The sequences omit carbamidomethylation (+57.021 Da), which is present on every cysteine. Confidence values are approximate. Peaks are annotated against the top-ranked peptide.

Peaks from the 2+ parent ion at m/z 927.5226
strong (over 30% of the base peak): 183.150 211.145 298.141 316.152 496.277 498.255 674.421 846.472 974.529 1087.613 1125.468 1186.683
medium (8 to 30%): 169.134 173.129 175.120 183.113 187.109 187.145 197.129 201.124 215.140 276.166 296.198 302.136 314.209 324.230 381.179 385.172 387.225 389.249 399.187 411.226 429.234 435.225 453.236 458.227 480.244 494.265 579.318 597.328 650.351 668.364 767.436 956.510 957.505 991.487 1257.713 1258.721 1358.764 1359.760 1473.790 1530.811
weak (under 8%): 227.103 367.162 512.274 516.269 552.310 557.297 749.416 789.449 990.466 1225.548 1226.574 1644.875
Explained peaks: 175.120 y1 | 183.150 a2 | 187.145 internal-IT-28 | 197.129 internal-IT-18 | 211.145 b2 | 215.140 internal-IT | 276.166 y2 | 324.230 b3 | 389.249 y3 | 496.277 b5 | 579.318 b6-18 | 597.328 b6 | 650.351 b7-18 | 668.364 b7 | 674.421 y6 | 749.416 b8-18 | 767.436 b8 | 789.449 y7 | 846.472 y8 | 956.510 y9-18 | 957.505 y9-17 | 974.529 y9 | 1087.613 y10 | 1186.683 y11 | 1257.713 y12 | 1258.721 y12 isotope | 1358.764 y13 | 1359.760 y13 isotope | 1473.790 y14 | 1530.811 y15
Ranking:
1. PLLGDTAVIQGDTALITR (99%)
Mass error: +2.6 ppm
Explained intensity: 60%
Protein match: Putative hydrolase DDAH2 (DDAH2, O95865)
Location: 73-90

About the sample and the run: Species: Homo sapiens. Fragmentation mode: HCD.